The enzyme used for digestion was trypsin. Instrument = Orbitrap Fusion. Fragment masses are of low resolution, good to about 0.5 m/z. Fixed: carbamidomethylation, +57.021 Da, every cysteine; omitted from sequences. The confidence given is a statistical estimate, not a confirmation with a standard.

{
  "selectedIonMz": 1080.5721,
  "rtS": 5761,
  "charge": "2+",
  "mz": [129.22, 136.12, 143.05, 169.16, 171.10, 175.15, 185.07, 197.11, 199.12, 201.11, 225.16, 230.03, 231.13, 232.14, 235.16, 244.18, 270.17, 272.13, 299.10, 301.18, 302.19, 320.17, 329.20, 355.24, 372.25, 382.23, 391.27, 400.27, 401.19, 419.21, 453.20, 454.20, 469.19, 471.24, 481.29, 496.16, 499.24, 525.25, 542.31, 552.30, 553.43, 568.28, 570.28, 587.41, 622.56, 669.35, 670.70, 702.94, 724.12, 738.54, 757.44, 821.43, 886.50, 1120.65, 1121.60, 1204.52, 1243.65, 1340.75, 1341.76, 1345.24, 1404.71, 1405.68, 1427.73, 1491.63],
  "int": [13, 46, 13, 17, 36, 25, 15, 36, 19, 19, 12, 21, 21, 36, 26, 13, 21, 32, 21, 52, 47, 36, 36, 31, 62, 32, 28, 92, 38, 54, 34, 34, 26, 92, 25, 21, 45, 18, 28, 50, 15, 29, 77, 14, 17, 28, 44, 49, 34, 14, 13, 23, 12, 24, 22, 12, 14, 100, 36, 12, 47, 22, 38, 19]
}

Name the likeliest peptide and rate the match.
1. VAVTGAAVSPPLFESM[Oxidation]ELLGR [near certain]

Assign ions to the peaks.
y1+ (175.15), y2+ (232.14), y5+ (587.41), y7+ (821.43), y12+ (1404.71), y12++ (702.94), y13+ (1491.63), b2+ (171.10), b3+ (270.17), b6+ (499.24), b7+ (570.28), b8+ (669.35), y17-H2O++ (886.50), b6-H2O+ (481.29), b7-H2O+ (552.30), b9-H2O+ (738.54), a2+ (143.05), a5+ (400.27), a6+ (471.24), a7+ (542.31), b7-H2O+ 13C (553.43), y12+ 13C (1405.68)

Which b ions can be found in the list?
b2, b3, b6, b7 and b8.